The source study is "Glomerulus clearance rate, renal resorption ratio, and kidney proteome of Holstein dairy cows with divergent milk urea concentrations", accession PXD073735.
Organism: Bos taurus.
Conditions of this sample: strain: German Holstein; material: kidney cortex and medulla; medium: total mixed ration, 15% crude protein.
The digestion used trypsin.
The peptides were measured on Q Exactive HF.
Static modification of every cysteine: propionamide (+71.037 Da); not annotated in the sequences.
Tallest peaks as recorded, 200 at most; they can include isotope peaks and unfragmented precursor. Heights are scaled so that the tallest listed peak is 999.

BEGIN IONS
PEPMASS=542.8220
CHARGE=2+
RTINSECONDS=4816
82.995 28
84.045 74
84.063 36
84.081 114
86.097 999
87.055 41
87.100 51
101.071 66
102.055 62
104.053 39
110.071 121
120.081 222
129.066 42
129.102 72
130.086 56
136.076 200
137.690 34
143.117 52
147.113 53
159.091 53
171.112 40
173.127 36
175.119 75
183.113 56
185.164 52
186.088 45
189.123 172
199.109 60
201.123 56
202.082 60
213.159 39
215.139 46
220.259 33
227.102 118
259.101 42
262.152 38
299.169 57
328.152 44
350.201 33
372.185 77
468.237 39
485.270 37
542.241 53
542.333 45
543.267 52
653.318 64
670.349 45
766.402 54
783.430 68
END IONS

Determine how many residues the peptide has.
It has 11 residues.

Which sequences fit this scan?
{"NSGLIGQLLVA": 0.99}

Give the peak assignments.
86.097 imm. L/I, 189.123 y2, 372.185 b4, 84.045 imm. Q-NH3, 783.430 b8, 101.071 imm. Q, 653.318 b7-NH3, 202.082 b2, 299.169 int. IGQ, 766.402 b8-NH3, 185.164 int. LV-CO, 87.100 imm. L/I iso1, 670.349 b7, 186.088 int. GQ, 259.101 b3, 87.055 a1, 171.112 y2-H2O, 468.237 b5-NH3, 213.159 int. LV, 485.270 b5

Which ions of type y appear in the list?
y2.